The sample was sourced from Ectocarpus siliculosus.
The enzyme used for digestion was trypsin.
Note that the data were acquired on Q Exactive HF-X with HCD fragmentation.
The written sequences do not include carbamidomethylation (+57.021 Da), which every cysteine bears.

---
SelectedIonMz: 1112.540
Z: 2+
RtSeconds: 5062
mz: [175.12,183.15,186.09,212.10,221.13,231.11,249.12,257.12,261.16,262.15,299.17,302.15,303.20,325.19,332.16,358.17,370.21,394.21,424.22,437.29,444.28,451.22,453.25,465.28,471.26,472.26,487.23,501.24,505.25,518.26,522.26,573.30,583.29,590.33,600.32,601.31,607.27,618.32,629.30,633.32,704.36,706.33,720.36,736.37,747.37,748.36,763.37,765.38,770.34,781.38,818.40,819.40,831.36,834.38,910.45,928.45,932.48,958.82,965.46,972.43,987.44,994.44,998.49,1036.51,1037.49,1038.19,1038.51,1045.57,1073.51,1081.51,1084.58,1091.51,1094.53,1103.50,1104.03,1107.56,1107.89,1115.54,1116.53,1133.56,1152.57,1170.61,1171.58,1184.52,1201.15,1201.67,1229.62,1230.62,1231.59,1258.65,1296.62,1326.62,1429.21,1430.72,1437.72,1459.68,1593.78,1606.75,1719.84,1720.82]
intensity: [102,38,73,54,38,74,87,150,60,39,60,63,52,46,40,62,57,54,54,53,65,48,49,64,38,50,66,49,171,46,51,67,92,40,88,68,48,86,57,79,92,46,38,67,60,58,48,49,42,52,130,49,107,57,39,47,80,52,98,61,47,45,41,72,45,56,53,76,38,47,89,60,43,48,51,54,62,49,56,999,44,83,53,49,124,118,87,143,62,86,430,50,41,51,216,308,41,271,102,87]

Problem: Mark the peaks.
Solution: 303.20 = y3 +GVK | 633.32 = y6 +QSD | 704.36 = y7 +A | 818.40 = y8 +N | 965.46 = y9 +F | 1036.51 = y10 +A | 1133.56 = y11 +P | 1296.62 = y12 +Y | 1459.68 = y13 +Y | 1606.75 = y14 +F | 249.12 = b2 +FT | 618.32 = b6 | 928.45 = b8 +FY | 1091.51 = b9 +Y | 1115.54 = y11-H2O | 1116.53 = y11-NH3 | 231.11 = b2-H2O | 302.15 = b3-H2O | 487.23 = b5-H2O | 600.32 = b6-H2O | 748.36 = b7-NH3 | 910.45 = b8-H2O | 1073.51 = b9-H2O | 221.13 = a2 | 590.33 = a6 | 1104.03 = prec-NH3++ | 186.09 = GQ internal | 257.12 = AGQ internal | 261.16 = LF internal | 299.17 = GQL internal | 332.16 = YPA internal | 358.17 = TAGQ internal | 370.21 = AGQL internal | 424.22 = LFY internal | 501.24 = PAFNA internal

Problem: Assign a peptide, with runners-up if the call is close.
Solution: FTAGQLFYYPAFNAQSDGVK - 99%

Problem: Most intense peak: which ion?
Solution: Ion: y11. m/z: 1133.56. Corresponds to the last 11 residues (PAFNAQSDGVK), charge 1+.